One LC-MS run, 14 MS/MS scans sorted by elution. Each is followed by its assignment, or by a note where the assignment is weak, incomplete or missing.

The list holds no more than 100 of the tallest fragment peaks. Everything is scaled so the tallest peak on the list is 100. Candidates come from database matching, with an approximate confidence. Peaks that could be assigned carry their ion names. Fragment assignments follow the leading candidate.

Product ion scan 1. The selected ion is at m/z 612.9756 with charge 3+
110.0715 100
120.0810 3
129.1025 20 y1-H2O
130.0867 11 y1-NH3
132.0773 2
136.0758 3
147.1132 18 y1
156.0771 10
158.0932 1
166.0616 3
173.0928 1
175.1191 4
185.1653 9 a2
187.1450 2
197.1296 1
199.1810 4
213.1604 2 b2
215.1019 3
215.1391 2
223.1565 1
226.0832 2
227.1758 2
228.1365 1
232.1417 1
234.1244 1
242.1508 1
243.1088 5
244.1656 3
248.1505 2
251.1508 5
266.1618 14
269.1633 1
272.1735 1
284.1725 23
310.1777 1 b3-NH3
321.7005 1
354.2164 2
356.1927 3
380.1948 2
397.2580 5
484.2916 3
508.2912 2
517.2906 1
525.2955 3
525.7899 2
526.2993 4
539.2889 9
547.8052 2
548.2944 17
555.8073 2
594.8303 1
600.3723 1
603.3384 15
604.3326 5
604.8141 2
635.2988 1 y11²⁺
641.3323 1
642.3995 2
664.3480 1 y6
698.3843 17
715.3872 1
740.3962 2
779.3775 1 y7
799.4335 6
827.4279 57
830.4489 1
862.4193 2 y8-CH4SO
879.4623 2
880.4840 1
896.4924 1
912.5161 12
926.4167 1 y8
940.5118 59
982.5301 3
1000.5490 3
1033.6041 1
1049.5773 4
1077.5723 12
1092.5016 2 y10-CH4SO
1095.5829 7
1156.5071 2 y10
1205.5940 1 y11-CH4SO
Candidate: VLNQLLTEM[Oxidation]DGM[Oxidation]NAKK
Assignment confidence: 90%
Monoisotopic mass: 1835.9121 Da

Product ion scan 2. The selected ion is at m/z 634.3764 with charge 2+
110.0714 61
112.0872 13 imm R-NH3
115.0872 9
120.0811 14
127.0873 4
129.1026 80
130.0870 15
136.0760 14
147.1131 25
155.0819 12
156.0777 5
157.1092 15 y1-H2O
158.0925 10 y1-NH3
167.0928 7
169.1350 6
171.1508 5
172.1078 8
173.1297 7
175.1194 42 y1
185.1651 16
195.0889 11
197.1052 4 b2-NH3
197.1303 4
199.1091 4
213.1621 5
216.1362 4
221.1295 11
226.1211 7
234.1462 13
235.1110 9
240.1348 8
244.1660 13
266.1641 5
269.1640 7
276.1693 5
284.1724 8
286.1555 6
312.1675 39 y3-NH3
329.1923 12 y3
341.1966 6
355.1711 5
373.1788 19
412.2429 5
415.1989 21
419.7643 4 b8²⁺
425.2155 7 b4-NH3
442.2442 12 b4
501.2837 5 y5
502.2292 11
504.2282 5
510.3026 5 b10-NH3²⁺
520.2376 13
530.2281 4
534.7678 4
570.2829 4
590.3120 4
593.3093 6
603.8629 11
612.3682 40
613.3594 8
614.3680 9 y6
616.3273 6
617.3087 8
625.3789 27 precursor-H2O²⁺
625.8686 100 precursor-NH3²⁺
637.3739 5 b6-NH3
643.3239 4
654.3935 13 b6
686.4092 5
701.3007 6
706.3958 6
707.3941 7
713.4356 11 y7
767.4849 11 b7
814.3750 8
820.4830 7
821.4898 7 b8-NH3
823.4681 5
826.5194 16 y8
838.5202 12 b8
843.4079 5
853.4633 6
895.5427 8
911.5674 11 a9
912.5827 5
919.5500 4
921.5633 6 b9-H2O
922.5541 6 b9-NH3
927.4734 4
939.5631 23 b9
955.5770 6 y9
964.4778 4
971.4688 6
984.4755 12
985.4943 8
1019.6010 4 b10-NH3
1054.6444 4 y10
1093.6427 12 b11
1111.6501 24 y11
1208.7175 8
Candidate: RGVEIVIATPGR
Assignment confidence: 99%
Monoisotopic mass: 1266.7408 Da

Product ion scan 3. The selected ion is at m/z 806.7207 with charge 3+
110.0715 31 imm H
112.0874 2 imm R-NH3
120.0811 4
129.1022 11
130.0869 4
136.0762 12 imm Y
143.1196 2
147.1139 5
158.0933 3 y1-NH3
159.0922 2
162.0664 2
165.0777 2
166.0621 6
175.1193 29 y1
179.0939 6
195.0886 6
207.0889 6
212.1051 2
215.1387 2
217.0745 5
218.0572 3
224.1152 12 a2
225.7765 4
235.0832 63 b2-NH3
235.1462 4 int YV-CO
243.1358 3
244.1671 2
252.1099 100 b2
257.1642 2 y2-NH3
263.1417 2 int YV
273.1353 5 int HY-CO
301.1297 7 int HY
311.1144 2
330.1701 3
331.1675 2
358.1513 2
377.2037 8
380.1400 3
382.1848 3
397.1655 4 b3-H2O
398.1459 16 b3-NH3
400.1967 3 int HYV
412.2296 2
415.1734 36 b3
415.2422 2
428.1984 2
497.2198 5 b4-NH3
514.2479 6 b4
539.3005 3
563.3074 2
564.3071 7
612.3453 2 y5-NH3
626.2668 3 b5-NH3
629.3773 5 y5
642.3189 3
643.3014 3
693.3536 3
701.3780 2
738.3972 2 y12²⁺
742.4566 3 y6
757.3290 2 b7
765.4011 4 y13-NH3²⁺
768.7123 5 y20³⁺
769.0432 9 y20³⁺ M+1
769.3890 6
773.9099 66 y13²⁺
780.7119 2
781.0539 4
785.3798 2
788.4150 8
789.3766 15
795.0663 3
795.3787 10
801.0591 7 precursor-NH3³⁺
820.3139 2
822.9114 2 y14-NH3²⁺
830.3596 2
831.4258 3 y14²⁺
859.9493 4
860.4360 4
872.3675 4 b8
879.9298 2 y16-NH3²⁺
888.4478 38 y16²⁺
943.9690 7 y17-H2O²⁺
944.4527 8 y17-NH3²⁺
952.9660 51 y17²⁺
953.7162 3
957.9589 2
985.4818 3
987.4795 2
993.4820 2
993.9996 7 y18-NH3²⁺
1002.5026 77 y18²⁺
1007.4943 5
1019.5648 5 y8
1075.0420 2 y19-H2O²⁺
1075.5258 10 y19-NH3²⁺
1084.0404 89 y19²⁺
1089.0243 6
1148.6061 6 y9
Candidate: NHYVEGGDAGNRENYINQLVR
Assignment confidence: 99%
Monoisotopic mass: 2417.1472 Da

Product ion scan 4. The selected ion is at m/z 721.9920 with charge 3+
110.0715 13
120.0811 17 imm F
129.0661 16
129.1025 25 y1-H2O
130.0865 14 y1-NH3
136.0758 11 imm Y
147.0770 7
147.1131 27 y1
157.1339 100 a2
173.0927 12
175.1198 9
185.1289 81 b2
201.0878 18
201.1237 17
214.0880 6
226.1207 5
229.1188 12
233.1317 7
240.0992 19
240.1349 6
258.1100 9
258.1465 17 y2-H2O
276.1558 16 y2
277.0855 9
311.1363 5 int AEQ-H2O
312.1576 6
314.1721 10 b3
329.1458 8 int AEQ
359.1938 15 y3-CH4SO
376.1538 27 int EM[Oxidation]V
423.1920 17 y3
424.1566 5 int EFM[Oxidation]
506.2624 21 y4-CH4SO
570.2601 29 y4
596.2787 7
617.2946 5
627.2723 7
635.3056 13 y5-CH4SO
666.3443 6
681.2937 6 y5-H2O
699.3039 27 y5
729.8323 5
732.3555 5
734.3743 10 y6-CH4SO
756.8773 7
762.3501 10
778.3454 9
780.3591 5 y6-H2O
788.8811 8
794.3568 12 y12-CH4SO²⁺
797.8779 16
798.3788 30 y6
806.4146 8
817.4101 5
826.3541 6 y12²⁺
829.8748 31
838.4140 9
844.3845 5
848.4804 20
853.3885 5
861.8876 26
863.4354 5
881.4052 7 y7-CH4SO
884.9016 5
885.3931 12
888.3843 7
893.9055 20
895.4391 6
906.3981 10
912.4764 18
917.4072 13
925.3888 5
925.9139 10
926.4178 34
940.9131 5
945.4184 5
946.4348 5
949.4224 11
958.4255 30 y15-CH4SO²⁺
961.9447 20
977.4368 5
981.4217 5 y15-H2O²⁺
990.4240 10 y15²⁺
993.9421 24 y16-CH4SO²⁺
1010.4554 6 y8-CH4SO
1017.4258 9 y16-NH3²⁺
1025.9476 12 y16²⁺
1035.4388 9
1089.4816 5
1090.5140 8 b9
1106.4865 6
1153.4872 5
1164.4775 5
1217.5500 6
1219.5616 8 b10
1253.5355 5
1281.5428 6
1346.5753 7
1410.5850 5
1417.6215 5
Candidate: LAEQAERYEEM[Oxidation]VEFM[Oxidation]EK
Assignment confidence: 99%
Monoisotopic mass: 2162.9500 Da

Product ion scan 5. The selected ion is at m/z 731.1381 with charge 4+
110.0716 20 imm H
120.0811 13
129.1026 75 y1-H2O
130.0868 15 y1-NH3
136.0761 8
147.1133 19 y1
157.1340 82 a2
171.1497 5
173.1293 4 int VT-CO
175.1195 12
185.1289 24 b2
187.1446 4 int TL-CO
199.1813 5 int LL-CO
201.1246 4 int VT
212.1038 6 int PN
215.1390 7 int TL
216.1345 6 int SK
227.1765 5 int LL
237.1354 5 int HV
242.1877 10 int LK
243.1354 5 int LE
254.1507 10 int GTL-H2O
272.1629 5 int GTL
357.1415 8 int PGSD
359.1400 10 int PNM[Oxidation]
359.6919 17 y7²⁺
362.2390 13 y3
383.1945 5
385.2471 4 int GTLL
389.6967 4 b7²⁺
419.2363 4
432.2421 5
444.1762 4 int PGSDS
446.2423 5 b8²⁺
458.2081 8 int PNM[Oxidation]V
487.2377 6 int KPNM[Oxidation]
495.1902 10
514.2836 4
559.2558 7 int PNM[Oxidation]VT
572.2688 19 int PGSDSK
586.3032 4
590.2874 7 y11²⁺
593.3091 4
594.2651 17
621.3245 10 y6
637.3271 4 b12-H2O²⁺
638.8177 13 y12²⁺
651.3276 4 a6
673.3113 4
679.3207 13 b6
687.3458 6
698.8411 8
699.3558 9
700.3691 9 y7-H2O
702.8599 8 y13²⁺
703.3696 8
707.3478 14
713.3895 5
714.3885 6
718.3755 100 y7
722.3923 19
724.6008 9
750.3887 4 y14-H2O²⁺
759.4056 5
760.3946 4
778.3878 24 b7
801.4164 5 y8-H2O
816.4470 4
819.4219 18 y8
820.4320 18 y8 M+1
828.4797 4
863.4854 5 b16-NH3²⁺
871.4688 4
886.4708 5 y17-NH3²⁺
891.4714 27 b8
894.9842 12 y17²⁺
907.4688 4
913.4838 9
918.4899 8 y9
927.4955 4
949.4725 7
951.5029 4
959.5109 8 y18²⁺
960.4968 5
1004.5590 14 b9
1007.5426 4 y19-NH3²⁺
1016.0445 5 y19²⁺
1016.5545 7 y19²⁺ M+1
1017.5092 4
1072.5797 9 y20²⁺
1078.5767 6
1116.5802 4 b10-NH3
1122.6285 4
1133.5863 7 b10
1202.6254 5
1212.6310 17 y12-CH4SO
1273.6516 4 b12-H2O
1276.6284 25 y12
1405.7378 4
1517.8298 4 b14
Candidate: ALNDQHVLLEGTLLKPNM[Oxidation]VTPGSDSKK
Assignment confidence: 99%
Monoisotopic mass: 2920.5328 Da

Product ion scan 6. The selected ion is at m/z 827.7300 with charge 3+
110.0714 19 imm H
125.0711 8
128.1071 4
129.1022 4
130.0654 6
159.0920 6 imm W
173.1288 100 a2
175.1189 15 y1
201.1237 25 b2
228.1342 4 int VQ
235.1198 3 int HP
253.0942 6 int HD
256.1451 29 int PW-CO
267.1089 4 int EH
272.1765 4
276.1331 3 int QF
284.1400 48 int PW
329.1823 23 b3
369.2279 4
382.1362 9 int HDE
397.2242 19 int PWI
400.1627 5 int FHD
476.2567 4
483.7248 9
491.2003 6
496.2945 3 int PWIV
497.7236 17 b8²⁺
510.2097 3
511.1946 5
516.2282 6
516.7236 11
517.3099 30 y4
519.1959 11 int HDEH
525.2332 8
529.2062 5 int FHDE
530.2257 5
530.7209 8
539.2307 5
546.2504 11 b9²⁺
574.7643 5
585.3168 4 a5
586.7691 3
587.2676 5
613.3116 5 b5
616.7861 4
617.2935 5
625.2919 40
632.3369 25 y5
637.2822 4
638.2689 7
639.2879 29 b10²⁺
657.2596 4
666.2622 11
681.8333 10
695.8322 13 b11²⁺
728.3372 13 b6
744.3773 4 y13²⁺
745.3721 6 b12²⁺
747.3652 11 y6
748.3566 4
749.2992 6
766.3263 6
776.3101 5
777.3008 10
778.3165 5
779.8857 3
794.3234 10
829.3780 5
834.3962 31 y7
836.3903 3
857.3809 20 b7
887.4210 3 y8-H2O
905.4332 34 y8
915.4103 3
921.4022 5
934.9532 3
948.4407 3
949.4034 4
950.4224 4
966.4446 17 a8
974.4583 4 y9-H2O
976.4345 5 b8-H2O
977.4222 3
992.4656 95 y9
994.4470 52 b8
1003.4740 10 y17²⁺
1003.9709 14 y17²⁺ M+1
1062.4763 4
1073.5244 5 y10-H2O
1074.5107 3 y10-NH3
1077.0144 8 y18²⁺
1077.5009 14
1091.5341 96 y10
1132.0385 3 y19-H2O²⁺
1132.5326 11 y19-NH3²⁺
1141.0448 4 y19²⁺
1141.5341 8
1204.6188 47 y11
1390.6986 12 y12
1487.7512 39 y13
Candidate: TVQFHDEHPWIVSASDDQTIR
Assignment confidence: 99%
Monoisotopic mass: 2480.1721 Da

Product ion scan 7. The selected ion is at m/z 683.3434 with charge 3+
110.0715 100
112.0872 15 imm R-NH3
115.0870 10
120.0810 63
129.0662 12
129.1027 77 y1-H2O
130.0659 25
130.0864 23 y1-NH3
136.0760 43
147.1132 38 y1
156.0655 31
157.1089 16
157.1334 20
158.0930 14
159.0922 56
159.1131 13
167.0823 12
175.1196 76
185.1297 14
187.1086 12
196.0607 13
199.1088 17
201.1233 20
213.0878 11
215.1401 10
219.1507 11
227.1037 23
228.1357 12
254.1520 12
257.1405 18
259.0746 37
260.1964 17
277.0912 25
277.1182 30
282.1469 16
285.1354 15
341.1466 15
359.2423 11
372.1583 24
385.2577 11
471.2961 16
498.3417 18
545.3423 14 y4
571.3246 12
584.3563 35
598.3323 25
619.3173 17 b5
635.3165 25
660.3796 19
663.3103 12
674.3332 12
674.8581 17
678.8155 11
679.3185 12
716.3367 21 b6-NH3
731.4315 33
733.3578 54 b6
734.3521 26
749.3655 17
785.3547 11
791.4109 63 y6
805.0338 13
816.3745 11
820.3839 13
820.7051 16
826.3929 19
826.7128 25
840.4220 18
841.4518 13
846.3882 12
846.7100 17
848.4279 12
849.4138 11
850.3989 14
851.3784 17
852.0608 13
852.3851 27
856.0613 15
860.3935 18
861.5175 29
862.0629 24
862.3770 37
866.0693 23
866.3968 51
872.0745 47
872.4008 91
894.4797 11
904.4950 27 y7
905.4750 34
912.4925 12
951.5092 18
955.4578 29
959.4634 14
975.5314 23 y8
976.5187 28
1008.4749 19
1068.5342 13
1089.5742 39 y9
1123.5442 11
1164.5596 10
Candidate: KTM[Oxidation]EINPENAIMDELRK
Assignment confidence: 90%
Monoisotopic mass: 2047.0078 Da

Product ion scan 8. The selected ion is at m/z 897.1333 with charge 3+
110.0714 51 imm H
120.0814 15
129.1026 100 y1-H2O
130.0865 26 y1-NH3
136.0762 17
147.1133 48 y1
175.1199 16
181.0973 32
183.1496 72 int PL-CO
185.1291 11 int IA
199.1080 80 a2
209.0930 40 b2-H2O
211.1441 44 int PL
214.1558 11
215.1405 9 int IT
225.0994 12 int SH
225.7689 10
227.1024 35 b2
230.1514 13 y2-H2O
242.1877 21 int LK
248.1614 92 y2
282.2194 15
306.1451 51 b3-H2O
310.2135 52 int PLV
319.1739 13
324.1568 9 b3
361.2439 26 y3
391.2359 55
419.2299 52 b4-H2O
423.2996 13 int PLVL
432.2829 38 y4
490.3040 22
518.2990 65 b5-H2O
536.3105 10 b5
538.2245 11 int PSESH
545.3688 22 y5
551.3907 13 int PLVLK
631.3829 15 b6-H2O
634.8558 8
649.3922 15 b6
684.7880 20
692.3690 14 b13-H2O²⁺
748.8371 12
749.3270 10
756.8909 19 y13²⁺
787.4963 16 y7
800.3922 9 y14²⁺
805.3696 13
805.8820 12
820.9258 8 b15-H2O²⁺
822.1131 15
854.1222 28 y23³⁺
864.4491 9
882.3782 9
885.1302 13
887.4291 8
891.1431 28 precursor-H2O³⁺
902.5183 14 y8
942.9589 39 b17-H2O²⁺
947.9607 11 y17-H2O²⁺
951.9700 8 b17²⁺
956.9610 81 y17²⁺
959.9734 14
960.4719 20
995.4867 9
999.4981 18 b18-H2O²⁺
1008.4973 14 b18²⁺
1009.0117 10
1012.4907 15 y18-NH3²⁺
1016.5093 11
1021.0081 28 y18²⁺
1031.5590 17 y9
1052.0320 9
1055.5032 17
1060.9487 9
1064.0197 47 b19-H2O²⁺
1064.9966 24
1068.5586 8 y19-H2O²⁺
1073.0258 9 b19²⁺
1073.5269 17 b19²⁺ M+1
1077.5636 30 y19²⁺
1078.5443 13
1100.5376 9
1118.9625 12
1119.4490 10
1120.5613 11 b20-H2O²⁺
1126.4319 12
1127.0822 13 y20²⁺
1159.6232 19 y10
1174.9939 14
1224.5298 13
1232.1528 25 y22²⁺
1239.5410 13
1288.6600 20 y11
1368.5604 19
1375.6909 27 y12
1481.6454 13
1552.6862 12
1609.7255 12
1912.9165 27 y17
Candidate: EPPLVLKPSESHSEQEDLEIAITK
Assignment confidence: 99%
Monoisotopic mass: 2688.3858 Da

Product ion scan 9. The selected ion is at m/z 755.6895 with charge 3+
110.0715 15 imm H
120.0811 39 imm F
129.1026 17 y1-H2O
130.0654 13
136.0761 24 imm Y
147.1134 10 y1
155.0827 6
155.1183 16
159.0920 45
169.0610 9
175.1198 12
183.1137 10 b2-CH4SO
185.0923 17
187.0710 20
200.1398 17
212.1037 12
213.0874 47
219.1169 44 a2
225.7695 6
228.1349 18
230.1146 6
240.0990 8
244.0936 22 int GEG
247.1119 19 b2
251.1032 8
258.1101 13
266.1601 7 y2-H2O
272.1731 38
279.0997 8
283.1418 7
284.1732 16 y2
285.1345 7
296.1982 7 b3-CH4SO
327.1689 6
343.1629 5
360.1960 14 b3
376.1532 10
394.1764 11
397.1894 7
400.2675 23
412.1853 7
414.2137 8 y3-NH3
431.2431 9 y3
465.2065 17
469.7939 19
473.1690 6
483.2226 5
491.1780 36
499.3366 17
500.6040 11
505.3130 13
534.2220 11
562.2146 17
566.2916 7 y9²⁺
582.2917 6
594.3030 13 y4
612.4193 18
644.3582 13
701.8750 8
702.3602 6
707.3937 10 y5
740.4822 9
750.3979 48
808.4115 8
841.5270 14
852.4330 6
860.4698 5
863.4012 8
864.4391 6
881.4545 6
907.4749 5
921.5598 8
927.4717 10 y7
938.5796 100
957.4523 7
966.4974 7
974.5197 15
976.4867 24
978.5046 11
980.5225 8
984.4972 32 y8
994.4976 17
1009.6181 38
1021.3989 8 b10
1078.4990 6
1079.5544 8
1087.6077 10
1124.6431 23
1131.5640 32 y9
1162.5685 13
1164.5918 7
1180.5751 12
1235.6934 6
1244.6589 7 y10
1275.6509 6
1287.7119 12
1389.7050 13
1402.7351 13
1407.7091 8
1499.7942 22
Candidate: M[Oxidation]VLSGEGSDEIFGGYLYFHK
Assignment confidence: 40%
Other candidates: M[Oxidation]VISGEGSDEIFGGYLYFHK 40%; M[Oxidation]VISGEGSDELFGGYLYFHK 20%
Leucine and isoleucine cannot be told apart here.
Probable second peptide in the scan: EGAATAVSHGLWLNIPDYDAPTQLVKPR (4+), giving y1 (175.1198), b2 (187.0710), b3 (258.1101), y2 (272.1731), y3 (400.2675), y4 (499.3366), y5 (612.4193), y6 (740.4822), y7 (841.5270), y8 (938.5796), b11 (994.4976), y9 (1009.6181), y10 (1124.6431), b12 (1180.5751), y11 (1287.7119), y12 (1402.7351), b14 (1407.7091), y13 (1499.7942)

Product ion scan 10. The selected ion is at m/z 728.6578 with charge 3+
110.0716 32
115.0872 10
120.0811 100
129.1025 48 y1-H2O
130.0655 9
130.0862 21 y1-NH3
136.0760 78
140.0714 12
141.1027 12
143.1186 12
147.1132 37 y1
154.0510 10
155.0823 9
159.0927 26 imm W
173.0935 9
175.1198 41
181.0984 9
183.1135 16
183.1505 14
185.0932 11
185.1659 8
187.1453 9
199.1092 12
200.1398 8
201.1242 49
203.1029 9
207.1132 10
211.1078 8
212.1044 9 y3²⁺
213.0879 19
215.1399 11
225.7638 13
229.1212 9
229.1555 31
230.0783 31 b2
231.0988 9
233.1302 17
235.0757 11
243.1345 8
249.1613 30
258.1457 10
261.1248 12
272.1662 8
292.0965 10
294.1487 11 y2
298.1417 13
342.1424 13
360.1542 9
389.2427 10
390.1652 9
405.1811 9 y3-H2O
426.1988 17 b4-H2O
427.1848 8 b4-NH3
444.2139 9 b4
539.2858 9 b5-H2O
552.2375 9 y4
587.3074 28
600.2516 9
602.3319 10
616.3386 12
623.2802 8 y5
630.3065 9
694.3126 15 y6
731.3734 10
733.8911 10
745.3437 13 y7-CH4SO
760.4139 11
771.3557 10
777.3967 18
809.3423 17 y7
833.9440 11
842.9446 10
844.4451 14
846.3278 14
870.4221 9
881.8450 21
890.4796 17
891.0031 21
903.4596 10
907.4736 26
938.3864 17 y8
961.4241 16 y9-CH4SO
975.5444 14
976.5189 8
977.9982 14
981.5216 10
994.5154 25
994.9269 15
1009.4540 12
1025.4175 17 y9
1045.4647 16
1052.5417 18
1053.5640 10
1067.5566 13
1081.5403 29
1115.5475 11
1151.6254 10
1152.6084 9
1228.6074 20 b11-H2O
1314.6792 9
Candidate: DNLTLWTSDISEDAAEEM[Oxidation]K
Assignment confidence: 99%
Monoisotopic mass: 2182.9576 Da

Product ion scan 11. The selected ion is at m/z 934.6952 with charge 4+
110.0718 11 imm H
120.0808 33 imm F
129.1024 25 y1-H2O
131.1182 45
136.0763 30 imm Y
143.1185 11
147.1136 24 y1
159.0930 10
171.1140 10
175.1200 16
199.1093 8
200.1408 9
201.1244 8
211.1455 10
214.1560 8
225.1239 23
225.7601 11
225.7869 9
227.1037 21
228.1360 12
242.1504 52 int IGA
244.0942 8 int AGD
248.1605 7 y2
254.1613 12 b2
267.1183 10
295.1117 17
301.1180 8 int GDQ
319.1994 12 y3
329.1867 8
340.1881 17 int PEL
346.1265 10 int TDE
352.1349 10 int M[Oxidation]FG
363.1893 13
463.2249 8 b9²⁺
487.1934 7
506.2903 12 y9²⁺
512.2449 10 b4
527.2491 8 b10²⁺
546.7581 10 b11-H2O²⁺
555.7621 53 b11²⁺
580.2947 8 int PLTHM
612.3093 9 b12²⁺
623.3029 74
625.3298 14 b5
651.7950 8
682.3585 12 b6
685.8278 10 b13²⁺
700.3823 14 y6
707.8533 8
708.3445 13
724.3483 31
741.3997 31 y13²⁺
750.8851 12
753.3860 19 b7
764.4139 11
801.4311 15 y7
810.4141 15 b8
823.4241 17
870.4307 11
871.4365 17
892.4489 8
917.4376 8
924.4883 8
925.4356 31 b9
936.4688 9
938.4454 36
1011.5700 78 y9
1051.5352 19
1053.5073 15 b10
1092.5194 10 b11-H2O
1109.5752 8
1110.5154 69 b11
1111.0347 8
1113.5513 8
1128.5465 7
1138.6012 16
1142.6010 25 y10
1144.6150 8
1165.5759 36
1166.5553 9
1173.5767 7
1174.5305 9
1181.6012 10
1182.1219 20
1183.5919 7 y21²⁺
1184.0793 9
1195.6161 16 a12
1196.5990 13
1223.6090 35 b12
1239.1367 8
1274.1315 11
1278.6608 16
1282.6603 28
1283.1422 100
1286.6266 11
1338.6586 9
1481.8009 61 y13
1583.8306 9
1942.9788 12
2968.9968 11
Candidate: RPEEIGAGDQGIM[Oxidation]FGYATDETPELMPLTHMLATK
Assignment confidence: 99%
Monoisotopic mass: 3734.7630 Da

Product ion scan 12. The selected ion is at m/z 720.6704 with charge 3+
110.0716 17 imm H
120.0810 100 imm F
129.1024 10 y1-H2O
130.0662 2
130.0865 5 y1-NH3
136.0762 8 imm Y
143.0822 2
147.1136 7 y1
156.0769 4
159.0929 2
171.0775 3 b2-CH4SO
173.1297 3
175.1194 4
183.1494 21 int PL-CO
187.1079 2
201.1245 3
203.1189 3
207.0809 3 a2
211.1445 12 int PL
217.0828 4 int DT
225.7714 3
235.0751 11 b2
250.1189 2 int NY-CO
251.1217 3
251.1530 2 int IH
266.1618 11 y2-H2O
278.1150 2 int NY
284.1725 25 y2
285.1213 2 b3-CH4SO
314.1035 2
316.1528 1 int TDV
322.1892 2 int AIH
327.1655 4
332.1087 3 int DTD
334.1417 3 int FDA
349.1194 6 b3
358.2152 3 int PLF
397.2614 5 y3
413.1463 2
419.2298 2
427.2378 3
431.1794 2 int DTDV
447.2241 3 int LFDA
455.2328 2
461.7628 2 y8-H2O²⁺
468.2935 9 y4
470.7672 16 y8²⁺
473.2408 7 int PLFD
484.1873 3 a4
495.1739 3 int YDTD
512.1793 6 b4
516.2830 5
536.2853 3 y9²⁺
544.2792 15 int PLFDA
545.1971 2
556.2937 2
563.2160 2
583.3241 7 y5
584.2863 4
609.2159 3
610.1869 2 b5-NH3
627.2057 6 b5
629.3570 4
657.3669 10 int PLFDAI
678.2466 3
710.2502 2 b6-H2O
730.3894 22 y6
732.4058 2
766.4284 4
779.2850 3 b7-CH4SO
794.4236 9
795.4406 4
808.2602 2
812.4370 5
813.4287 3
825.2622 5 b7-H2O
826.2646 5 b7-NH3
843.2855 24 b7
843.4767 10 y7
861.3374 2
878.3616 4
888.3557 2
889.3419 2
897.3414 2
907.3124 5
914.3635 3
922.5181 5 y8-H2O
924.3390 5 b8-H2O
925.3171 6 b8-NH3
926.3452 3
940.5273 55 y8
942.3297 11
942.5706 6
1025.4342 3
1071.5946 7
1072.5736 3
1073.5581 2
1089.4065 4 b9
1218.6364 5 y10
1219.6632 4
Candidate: M[Oxidation]SNYDTDVFMPLFDAIHK
Assignment confidence: 90%
Monoisotopic mass: 2158.9704 Da

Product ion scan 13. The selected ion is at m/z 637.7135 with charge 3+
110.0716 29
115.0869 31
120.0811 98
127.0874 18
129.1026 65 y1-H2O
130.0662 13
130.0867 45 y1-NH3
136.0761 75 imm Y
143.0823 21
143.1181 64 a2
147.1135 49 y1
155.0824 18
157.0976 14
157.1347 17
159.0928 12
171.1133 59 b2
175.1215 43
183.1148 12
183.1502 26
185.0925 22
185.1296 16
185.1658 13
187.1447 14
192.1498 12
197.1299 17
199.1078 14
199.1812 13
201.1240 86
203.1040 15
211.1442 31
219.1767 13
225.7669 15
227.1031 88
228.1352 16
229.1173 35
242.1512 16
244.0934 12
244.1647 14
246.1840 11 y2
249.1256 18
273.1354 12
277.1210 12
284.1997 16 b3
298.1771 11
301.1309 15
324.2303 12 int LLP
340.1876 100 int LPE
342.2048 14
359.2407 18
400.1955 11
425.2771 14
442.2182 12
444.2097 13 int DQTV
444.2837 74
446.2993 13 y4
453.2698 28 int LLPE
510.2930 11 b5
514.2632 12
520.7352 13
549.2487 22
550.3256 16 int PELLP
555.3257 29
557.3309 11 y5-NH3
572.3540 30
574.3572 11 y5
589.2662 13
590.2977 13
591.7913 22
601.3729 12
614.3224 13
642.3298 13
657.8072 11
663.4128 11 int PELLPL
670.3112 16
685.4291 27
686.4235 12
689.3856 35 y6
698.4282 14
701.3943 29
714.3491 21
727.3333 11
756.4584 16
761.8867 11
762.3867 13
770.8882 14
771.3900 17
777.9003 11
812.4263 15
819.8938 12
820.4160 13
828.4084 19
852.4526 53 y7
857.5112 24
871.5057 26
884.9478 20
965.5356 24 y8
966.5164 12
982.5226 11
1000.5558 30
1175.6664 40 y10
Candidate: GLLPELLPLLYDQTVVK
Assignment confidence: 99%
Monoisotopic mass: 1910.1129 Da

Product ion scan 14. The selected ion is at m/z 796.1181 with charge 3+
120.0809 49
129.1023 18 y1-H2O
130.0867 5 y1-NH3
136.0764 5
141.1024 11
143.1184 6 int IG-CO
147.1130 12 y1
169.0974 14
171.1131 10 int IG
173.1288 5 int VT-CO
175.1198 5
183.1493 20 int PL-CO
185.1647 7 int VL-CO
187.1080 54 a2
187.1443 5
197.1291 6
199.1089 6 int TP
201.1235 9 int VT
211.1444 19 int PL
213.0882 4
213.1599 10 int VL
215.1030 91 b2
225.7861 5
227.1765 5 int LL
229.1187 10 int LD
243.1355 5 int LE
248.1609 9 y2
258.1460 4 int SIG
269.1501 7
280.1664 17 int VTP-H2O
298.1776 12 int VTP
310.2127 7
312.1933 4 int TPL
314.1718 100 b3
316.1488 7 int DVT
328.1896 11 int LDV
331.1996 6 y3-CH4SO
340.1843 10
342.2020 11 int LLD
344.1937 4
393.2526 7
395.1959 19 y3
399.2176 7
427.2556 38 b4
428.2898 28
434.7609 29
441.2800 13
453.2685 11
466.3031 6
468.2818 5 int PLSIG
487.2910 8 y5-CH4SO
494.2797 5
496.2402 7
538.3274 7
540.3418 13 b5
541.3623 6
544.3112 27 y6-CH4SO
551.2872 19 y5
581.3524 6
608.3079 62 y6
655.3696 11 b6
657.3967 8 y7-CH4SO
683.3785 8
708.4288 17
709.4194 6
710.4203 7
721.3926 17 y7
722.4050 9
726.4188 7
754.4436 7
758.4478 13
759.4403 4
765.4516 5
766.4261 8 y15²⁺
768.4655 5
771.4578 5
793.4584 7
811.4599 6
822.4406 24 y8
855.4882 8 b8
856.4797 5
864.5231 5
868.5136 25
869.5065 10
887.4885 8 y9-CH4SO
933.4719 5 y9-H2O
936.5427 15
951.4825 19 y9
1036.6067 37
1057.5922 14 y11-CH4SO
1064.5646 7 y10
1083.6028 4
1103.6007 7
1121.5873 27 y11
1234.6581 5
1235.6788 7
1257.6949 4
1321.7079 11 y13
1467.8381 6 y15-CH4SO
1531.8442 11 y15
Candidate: DVVLLDVTPLSIGLETLGGVM[Oxidation]TK
Assignment confidence: 90%
Monoisotopic mass: 2385.3077 Da

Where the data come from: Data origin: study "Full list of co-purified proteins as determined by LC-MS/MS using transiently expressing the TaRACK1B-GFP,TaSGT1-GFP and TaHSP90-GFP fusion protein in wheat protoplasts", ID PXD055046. Source organism: Triticum aestivum. Recorded for this sample: material: protoplasts; genotype: transient expression of TaSGT1-GFP; treatment: bait TaSGT1-GFP; time: 16 h after transfection; extract: immunoprecipitation eluate. Digest: trypsin. Dissociation method: HCD.